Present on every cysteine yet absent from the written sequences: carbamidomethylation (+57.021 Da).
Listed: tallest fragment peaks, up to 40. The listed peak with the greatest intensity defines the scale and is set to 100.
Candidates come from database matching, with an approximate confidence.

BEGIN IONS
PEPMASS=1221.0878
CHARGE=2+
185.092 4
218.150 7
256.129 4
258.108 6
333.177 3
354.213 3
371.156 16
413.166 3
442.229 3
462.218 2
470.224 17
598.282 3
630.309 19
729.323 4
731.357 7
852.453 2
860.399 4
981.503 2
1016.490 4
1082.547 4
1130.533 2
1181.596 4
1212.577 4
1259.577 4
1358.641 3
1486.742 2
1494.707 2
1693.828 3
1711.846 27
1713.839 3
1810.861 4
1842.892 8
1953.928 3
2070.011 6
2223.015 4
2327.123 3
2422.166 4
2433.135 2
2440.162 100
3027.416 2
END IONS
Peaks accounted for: nothing assigned
Proposed peptides: no peptide assigned

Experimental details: Taxon: Nematostella vectensis. Proteins were digested with trypsin. The experiment used Q Exactive as its mass spectrometer. Fragment peaks have been charge-reduced to 1+ wherever their charge could be determined.